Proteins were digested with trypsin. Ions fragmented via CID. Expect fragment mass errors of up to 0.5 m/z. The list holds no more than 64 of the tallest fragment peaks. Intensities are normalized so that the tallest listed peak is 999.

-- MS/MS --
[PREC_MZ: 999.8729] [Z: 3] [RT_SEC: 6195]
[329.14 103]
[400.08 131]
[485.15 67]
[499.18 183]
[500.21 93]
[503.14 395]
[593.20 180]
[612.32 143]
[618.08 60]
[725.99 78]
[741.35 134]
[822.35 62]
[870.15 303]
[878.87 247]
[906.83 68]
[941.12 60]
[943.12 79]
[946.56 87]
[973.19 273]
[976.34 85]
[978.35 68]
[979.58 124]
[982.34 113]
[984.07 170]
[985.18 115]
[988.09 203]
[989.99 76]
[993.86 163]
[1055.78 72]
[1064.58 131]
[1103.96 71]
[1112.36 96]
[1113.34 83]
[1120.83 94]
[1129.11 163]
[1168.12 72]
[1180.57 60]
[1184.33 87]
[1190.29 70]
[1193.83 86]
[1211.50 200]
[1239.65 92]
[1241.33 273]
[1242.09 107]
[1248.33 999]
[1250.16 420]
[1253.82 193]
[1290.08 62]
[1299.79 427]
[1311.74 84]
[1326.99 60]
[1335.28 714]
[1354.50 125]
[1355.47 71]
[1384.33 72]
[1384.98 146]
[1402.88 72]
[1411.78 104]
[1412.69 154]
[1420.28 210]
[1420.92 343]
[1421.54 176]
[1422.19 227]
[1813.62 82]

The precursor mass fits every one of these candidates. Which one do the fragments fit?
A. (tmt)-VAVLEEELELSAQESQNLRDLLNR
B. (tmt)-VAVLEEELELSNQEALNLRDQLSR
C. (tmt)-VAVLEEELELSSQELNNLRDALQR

The answer is B. The b and y ion matches total 22 for A, 25 for B and 20 for C.

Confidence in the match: 99%
Matched peaks: {"b1": 329.14, "b2": 400.08, "y4-H2O": 485.15, "b3": 499.18, "y4": 503.14, "y10 2+": 593.20, "b4": 612.32, "y5": 618.08, "b5": 741.35, "y14 2+": 822.35, "y15 2+": 878.87, "b14 2+": 906.83, "b16-H2O 2+": 989.99, "parent-H2O 3+": 993.86, "y18 2+": 1064.58, "b8 or b18 2+": 1112.36, "y19 2+": 1129.11, "y20 2+": 1193.83, "b20-NH3 2+ or b20-H2O 2+": 1239.65, "b20 2+": 1248.33, "y21 2+": 1250.16, "y22 2+": 1299.79, "y23 2+": 1335.28, "b10": 1354.50, "b10 M+1": 1355.47, "b23 2+": 1412.69}